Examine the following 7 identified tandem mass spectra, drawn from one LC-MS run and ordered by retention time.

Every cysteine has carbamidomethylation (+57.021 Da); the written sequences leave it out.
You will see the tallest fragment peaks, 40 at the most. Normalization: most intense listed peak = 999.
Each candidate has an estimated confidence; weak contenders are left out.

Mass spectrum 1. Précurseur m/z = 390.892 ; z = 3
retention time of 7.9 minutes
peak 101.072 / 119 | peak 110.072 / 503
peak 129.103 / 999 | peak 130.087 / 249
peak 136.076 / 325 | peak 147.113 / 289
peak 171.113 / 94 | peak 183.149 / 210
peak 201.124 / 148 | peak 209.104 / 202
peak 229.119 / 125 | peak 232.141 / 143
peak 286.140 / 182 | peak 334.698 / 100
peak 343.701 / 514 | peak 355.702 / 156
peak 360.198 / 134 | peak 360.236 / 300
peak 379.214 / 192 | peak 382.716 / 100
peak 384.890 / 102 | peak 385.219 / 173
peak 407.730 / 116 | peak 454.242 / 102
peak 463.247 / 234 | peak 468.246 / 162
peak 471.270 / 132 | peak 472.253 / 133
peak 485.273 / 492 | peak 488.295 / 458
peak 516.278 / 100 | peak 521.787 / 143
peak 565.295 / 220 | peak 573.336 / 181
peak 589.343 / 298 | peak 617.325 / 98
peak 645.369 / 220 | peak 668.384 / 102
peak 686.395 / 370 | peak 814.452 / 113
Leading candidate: KVEGAPTQGRK, probability 99%
Formula: C49H87N17O16
Cleavages seen: 8 of 10
Fragment annotation: 129.103 [y1-H2O]; 343.701 [y6++]; 485.273 [b5]; 488.295 [y4]; 686.395 [y6]; 360.236 [y3]; 589.343 [y5]; 147.113 [y1]; 130.087 [y1-NH3]; 463.247 [y9-H2O++]; 565.295 [b6-NH3]; 286.140 [internal VEG]; 385.219 [prec-NH3+++]; 468.246 [b5-NH3]; 201.124 [internal VE-CO]; 521.787 [y10++]; 472.253 [y9++]; 471.270 [y4-NH3]; 229.119 [internal VE]; 101.072 [imm Q]; 407.730 [y8++]; 814.452 [y8]; 668.384 [y6-H2O]; 384.890 [prec-H2O+++]; 334.698 [y6-H2O++]

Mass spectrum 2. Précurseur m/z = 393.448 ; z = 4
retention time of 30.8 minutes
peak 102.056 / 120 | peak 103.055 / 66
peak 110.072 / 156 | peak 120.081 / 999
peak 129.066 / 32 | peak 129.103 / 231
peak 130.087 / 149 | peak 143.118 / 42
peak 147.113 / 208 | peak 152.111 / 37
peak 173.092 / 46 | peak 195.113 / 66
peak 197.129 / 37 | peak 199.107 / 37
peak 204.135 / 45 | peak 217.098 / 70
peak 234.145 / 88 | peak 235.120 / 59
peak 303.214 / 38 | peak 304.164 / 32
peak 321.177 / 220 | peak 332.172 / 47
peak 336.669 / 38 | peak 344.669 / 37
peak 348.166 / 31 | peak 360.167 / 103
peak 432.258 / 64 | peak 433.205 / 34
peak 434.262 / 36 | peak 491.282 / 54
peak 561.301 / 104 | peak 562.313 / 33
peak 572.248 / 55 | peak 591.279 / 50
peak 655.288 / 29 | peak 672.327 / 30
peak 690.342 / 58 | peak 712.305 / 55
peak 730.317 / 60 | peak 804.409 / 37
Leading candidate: FNFRSQTEEERK, probability 90%
Formula: C67H103N21O23
Cleavages seen: 5 of 11
Fragment annotation: 120.081 [imm F]; 129.103 [y1-H2O]; 147.113 [y1]; 130.087 [y1-NH3]; 102.056 [imm E]; 561.301 [y4]; 432.258 [y3]; 690.342 [y5]; 303.214 [y2]; 336.669 [y5-H2O++]; 152.111 [y2++]; 672.327 [y5-H2O]

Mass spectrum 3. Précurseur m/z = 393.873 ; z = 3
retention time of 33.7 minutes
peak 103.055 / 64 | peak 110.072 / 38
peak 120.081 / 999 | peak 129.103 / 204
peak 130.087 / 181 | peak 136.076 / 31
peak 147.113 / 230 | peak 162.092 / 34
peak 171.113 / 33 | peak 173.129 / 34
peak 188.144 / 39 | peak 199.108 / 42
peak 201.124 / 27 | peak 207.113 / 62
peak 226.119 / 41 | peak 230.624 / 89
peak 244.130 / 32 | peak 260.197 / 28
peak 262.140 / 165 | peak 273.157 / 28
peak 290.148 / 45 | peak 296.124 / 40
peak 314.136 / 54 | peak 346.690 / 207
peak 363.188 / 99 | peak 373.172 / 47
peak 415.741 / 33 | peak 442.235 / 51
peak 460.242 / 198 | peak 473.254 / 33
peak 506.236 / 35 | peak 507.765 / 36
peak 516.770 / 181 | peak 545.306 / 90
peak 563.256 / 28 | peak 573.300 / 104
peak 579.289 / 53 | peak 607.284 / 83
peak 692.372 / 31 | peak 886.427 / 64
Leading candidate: FSDRTIPTDK, probability 99%
Formula: C51H82N14O18
Cleavages seen: 9 of 9
Fragment annotation: 120.081 [imm F]; 147.113 [y1]; 129.103 [y1-H2O]; 460.242 [y4]; 516.770 [y9++]; 130.087 [y1-NH3]; 262.140 [y2]; 363.188 [y3]; 230.624 [y4++]; 607.284 [b5]; 207.113 [a2]; 314.136 [internal PTD]; 579.289 [a5]; 442.235 [y4-H2O]; 199.108 [internal PT]; 296.124 [internal PTD-H2O]; 507.765 [y9-H2O++]; 506.236 [b4]; 473.254 [y8++]; 171.113 [internal PT-CO]; 415.741 [y7++]; 244.130 [y2-H2O]

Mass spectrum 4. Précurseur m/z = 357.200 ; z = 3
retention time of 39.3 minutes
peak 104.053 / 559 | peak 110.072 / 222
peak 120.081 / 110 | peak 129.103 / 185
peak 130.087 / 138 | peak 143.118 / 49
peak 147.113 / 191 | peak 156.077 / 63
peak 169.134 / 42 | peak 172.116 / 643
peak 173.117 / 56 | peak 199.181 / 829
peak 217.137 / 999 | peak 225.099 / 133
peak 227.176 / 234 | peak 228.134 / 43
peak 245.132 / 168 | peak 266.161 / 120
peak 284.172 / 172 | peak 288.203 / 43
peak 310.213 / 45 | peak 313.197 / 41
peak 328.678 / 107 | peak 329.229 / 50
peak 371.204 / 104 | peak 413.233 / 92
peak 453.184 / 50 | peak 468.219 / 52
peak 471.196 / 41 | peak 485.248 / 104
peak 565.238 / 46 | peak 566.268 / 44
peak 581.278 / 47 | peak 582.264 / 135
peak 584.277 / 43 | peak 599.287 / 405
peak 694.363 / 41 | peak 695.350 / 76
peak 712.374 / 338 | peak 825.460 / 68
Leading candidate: MILLNNSHK, probability 99%
Formula: C46H80N14O13S
Cleavages seen: 7 of 8
Fragment annotation: 217.137 [a2]; 199.181 [internal IL-CO]; 104.053 [imm M]; 599.287 [y5]; 712.374 [y6]; 227.176 [internal IL]; 110.072 [imm H]; 147.113 [y1]; 129.103 [y1-H2O]; 284.172 [y2]; 245.132 [b2]; 130.087 [y1-NH3]; 582.264 [y5-NH3]; 225.099 [internal SH]; 266.161 [y2-H2O]; 371.204 [y3]; 485.248 [y4]; 413.233 [y7++]; 695.350 [y6-NH3]; 825.460 [y7]; 468.219 [y4-NH3]; 453.184 [internal NNSH]; 581.278 [y5-H2O]; 228.134 [internal LN]; 694.363 [y6-H2O]

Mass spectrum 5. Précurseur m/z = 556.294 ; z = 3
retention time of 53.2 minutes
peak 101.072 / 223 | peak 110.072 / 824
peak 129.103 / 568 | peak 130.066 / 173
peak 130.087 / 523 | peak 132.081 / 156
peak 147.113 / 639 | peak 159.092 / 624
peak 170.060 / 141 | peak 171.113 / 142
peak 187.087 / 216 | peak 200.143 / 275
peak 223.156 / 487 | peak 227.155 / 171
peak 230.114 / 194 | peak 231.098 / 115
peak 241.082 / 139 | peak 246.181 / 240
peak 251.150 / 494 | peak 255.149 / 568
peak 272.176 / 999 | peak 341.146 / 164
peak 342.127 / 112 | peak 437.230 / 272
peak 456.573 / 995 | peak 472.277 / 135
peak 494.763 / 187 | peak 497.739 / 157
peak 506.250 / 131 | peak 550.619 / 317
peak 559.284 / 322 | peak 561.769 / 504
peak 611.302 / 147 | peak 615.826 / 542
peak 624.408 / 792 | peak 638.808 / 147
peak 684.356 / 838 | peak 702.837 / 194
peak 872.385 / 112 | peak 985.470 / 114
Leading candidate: WIHIEGRNASEQVK, probability 90%
Formula: C73H115N23O22
Cleavages seen: 6 of 13
Fragment annotation: 272.176 [a2]; 456.573 [y12+++]; 684.356 [y12++]; 110.072 [imm H]; 147.113 [y1]; 159.092 [imm W]; 129.103 [y1-H2O]; 615.826 [y11++]; 130.087 [y1-NH3]; 251.150 [internal IH]; 223.156 [internal IH-CO]; 559.284 [y10++]; 550.619 [prec-NH3+++]; 437.230 [b3]; 246.181 [y2]; 101.072 [imm Q]; 702.837 [b12-NH3++]; 494.763 [y9++]; 638.808 [b11-NH3++]

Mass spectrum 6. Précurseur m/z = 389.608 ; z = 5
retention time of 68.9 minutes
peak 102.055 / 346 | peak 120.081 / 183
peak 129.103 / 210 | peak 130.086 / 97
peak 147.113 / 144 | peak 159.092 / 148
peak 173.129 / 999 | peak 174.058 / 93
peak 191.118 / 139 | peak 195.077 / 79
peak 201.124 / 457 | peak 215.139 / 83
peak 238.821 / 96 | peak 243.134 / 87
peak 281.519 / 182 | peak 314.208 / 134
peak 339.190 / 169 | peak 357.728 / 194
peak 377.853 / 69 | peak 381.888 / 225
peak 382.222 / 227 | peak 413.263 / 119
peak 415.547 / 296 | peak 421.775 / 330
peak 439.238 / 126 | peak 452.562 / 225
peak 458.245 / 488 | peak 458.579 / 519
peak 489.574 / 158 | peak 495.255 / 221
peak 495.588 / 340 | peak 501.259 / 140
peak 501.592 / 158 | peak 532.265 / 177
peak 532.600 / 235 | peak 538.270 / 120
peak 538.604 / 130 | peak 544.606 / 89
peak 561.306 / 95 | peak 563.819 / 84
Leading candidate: SLIEEGGDWDRRNRLK, probability 99%
Formula: C82H134N28O27
Cleavages seen: 8 of 15
Fragment annotation: 173.129 [a2]; 458.579 [y11+++ 13C]; 458.245 [y11+++]; 201.124 [b2]; 102.055 [imm E]; 421.775 [y6++]; 382.222 [y8+++ 13C]; 381.888 [y8+++]; 129.103 [y1-H2O]; 281.519 [y6+++]; 501.592 [y12+++ 13C]; 159.092 [imm W]; 147.113 [y1]; 501.259 [y12+++]; 314.208 [b3]; 439.238 [y10+++]; 413.263 [y6-NH3++]; 130.086 [y1-NH3]; 243.134 [internal IE]; 563.819 [y8-NH3++]; 215.139 [internal IE-CO]

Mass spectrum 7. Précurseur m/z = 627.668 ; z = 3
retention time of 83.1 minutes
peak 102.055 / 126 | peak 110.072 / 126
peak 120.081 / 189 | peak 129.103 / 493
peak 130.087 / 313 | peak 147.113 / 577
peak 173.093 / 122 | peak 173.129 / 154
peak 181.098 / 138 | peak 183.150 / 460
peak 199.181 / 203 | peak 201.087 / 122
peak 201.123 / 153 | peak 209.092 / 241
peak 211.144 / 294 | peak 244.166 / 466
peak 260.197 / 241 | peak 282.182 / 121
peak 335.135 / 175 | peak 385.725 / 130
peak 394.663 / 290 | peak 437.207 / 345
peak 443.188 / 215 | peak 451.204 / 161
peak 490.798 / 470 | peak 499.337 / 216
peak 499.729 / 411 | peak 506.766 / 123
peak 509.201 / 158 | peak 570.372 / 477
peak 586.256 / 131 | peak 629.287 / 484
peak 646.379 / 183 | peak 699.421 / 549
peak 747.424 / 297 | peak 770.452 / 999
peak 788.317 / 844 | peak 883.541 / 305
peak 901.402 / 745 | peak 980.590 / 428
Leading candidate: SN[Deamidated]GREQDLPLAEAVRPK, probability 85%; else SNGREQ[Deamidated]DLPLAEAVRPK, probability 10%
The doubt is over which residue is modified.
Formula: C79H133N25O28
Cleavages seen: 9 of 16
Fragment annotation, assuming the first: 770.452 [y7]; 788.317 [b7]; 901.402 [b8]; 147.113 [y1]; 699.421 [y6]; 129.103 [y1-H2O]; 570.372 [y5]; 490.798 [y9++]; 244.166 [y2]; 183.150 [internal LP-CO]; 980.590 [y9]; 499.729 [b9++]; 130.087 [y1-NH3]; 883.541 [y8]; 211.144 [internal LP]; 394.663 [b7++]; 499.337 [y4]; 451.204 [b8++]; 102.055 [imm E]; 201.087 [internal AE]; 173.093 [internal AE-CO]; 282.182 [internal PLA]

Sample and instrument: Sample species: Homo sapiens. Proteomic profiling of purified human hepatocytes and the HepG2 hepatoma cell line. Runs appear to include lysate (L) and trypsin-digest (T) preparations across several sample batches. Sample conditions: method: Q Exactive, LC-MS/MS. The peptides result from digestion with trypsin. For these spectra the fragmentation method was HCD.